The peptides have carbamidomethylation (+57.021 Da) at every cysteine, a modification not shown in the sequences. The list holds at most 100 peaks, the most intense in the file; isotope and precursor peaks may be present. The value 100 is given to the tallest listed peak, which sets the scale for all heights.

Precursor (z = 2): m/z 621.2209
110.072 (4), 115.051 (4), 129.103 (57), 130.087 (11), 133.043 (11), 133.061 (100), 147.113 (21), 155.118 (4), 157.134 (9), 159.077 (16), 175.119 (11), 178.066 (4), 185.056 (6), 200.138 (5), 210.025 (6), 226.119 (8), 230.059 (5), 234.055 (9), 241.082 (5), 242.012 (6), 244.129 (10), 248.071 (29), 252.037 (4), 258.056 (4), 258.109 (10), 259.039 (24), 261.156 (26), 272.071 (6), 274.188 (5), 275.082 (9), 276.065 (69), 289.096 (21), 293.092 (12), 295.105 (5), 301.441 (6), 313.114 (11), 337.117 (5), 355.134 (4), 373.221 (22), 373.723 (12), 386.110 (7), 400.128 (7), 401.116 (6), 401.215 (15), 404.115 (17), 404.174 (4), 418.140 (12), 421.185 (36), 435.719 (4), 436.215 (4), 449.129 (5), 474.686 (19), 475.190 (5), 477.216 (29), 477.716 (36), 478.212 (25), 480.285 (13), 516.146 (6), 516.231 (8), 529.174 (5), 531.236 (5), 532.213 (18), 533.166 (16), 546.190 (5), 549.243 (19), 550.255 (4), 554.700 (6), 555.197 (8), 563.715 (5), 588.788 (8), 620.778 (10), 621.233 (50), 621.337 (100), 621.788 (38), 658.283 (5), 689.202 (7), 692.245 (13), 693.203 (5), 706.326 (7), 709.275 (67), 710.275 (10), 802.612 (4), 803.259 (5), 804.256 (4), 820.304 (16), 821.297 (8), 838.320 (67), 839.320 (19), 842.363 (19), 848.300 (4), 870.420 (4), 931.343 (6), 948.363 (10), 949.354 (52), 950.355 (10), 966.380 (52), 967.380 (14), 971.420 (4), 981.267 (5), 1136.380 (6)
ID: DCQECQCNK - 99%
Formula: C44H72N16O20S3 | Mass error: +0.1 ppm | From protein: Laminin alpha 4 (lama4, Q2TJF5) | Location: 205-213 | Species: Danio rerio | Order not fixed by the main ion series: none
Peak annotations:
b_2 276.065
y_6 838.320
y_5 709.275
y_1-H2O 129.103
y_7-NH3 949.354
y_7 966.380
y_3 421.185
a_2 248.071
y_2 261.156
int(CQ) 289.096
y_1 147.113
y_6 isotope 839.320
y_7-H2O^2+ 474.686
y_4 549.243
y_4-NH3 532.213
y_6-H2O 820.304
b_4 533.166
y_7 isotope 967.380
y_5-NH3 692.245
int(CQE) 418.140
immonium C(cam) 133.043
y_1-NH3 130.087
int(QE) 258.109
y_7-H2O 948.363
y_2-NH3 244.129
y_5 isotope 710.275
y_7-NH3 isotope 950.355
int(CN) 275.082
y_6-NH3 821.297
y_8-NH3^2+ 555.197
int(CQE-H2O) 400.128
b_3-H2O 386.110
b_4-NH3 516.146
y_8-H2O^2+ 554.700
b_5 693.203
int(CQC) 449.129
y_7-H2O^2+ isotope 475.190
y_4-H2O 531.236
y_8^2+ 563.715
b_2-H2O 258.056

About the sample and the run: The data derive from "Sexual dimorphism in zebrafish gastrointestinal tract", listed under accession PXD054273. Organism: Danio rerio. Recorded for this sample: material: gastrointestinal tract. Digestion of the proteins employed trypsin. The instrument was Q Exactive HF, and the fragmentation method was HCD.